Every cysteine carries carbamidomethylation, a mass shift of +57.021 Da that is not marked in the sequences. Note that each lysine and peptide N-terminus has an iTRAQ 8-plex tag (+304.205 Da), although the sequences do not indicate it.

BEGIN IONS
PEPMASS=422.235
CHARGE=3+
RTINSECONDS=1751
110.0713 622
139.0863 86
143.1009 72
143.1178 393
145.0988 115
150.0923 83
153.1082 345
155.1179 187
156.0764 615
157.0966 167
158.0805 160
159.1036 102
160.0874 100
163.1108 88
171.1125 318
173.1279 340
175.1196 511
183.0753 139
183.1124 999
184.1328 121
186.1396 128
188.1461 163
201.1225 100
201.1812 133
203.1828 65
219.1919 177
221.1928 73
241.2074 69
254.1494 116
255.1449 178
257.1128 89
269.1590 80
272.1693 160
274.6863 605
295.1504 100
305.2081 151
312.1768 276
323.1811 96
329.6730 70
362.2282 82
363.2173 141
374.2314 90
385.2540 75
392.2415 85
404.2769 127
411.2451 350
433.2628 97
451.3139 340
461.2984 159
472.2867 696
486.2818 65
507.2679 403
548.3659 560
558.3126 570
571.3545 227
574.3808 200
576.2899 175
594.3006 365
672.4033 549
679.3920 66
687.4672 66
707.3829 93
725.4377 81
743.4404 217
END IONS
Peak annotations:
- 175.12: y_1
- 312.18: y_2
- 411.25: y_3
- 558.31: y_4
- 392.24: b_1
- 507.27: b_2
- 594.30: b_3
- 707.38: b_4
- 295.15: y_2-17
- 576.29: b_3-18
- 679.39: a_4
- 110.07: imm. H
Possible identities:
1) SDSLFVHR (confidence 0.99)
Calculated monoisotopic mass: 1263.6878 Da; Backbone bonds with an ion: 7 of 7; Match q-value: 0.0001; Source protein: Putative NADH dehydrogenase (C7M84_018710, A0A423SGW3); Cleavage: one end was not made by the enzyme; Order not fixed by the main ion series: none

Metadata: This one is from Penaeus vannamei. Sample details: material: hepatopancreas; treatment: white spot syndrome virus infection; time: 12 h post infection. Digested with trypsin. Instrument used: Q Exactive HF.